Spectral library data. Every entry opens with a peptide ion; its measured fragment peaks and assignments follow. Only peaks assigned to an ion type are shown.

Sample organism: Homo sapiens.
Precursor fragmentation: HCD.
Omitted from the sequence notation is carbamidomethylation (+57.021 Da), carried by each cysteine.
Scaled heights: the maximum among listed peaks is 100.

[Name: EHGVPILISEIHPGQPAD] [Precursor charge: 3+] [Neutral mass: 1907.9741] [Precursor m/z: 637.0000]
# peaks
	110.0717|23 H immonium
	134.0449|11 y1
	141.1024|34 int. PA-28
	169.0973|57 int. PA
	183.1492|12 int. PI-28
	205.0823|12 y2
	211.1441|8 int. PI
	235.1195|10 int. HP
	249.0982|49 b2-18
	267.1089|46 b2
	283.1403|39 int. PGQ
	302.1350|100 y3
	306.1199|41 b3-18
	324.1306|80 b3
	324.2265|9 int. PIL
	373.7145|12 b7(2+)
	395.2038|26 a4
	405.1881|66 b4-18
	420.2003|12 int. HPGQ
	423.1989|86 b4
	467.2245|11 int. SEIH
	520.2505|9 b5
	584.2665|33 y6
	615.3264|21 b6-18
	633.3356|56 b6
	653.3850|9 int. PILISE
	703.3153|9 y7-18
	718.4223|8 a7
	728.4137|16 b7-18
	746.4199|90 b7
	795.4186|10 b15-18(2+)
	804.4318|25 b15(2+)
	834.4155|13 y8
	859.5051|12 b8
	1050.4860|25 y10
Certainty: almost certain

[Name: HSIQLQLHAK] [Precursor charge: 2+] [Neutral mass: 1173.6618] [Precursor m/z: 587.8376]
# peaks
	110.0716|100 H immonium
	129.1024|15 y1-18
	130.0865|4 y1-17
	147.1130|3 y1
	197.1041|5 a2
	207.0877|3 b2-18
	209.1031|14 int. HA
	218.1501|17 y2
	225.0981|34 b2
	242.1495|6 int. IQ
	251.1506|4 int. LH
	290.1612|16 b5(2+)
	329.1823|4 int. SIQ
	338.1838|3 b3
	355.2095|18 y3
	379.2119|3 int. QLH
	410.7337|3 b7(2+)
	466.2393|4 b4
	468.2956|14 y4
	479.2669|7 b8(2+)
	578.8340|20 precursor-18(2+)
	579.3286|17 b5
	690.3702|5 b6-17
	707.3867|5 b6
	709.4323|6 y6
	802.4582|14 b7-18
	820.4667|29 b7
	837.4899|5 y7
	950.5785|18 y8
	1037.6017|18 y9
Certainty: almost certain

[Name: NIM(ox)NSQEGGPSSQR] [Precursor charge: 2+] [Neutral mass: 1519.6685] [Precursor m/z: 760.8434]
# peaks
	175.1187|26 y1
	200.1391|85 a2
	228.1338|37 b2
	234.0909|4 int. M(ox)N-28
	261.1261|4 int. IM(ox)
	262.0855|23 int. M(ox)N
	303.1771|13 y2
	311.1716|18 b3-64
	349.1169|15 int. M(ox)NS
	357.1595|8 b3-18
	375.1689|39 b3
	390.2086|15 y3
	472.1859|5 b4-17
	477.2424|4 y4
	489.2125|7 b4
	557.2681|6 y5-17
	574.2928|39 y5
	576.2451|6 b5
	614.2911|5 y6-17
	631.3150|32 y6
	671.3139|7 y7-17
	688.3364|100 y7
	799.3702|8 y8-18
	817.3787|62 y8
	928.4130|12 y9-17
	945.4371|51 y9
	1014.4675|8 y10-18
	1032.4694|58 y10
	1128.5033|11 y11-18
	1129.4874|18 y11-17
	1146.5116|95 y11
	1229.5493|46 y12-64
	1293.5476|32 y12
Certainty: almost certain

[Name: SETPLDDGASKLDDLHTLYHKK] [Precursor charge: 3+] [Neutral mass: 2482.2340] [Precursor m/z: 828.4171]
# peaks
	110.0717|20 H immonium
	129.1025|37 y1-18
	147.1127|14 y1
	183.1494|40 int. PL-28
	189.0871|57 a2
	211.1442|14 int. PL
	217.0820|100 b2
	251.1499|11 int. LH
	266.1611|26 int. HK
	275.2073|20 y2
	300.1197|11 b3-18
	301.1301|17 int. YH
	318.1304|22 b3
	326.1712|39 int. PLD
	412.2680|25 y3
	429.2228|11 int. YHK
	441.1987|34 int. PLDD
	454.7591|11 y7-18(2+)
	463.7657|10 y7(2+)
	520.3087|17 y8(2+)
	575.3325|23 y4
	688.4220|15 y5
	722.7120|24 y19(3+)
	723.0453|37 y19(3+) M+1
	789.4614|38 y6
	790.9184|12 y13-17(2+)
	799.4374|12 y13(2+)
	854.4599|10 y15-18(2+)
	863.4716|34 y15(2+)
	920.9774|18 y16(2+)
	921.4836|27 y16(2+) M+1
	926.5264|20 y7
	969.4896|12 y17-18(2+)
	969.9905|17 y17-17(2+)
	978.4942|26 y17(2+)
	1035.0375|16 y18(2+)
	1039.6096|24 y8
	1074.5653|17 y19-18(2+)
	1083.5660|47 y19(2+)
	1154.6298|20 y9
	1269.6589|16 y10
	1382.7537|13 y11
Certainty: almost certain

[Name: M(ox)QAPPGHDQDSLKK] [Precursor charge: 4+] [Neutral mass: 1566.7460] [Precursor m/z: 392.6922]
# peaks
	110.0718|28 H immonium
	129.1026|100 y1-18
	130.0866|25 y1-17
	141.1027|15 int. AP-28
	147.1132|32 y1
	155.0816|11 int. PG
	169.0977|3 int. AP
	195.0899|3 int. GH
	212.1028|8 b2-64
	238.1658|24 y4(2+)
	242.1869|6 int. LK
	252.1348|8 int. PPG
	253.0931|9 int. HD
	257.1971|9 y2-18
	259.0753|15 b2-17
	275.2088|18 y2
	276.1021|14 b2
	283.1405|14 b3-64
	347.1388|20 b3
	351.1957|7 y6-17(2+)
	380.1928|7 b4-64
	388.2933|6 y3
	389.1958|6 int. PPGH
	407.1653|13 int. PGHD
	407.8789|17 y11(3+)
	417.2256|3 y7(2+)
	475.3255|18 y4
	485.7526|14 y8(2+)
	496.1807|6 int. HDQD
	504.2223|14 int. PPGHD
	514.2651|9 y9(2+)
	535.2250|3 int. PGHDQ
	553.7830|12 y10-18(2+)
	562.7892|35 y10(2+)
	590.3517|11 y5
	611.3148|9 y11(2+)
	650.2507|16 int. PGHDQD
	701.3875|5 y6-17
	718.4069|6 y6
Certainty: almost certain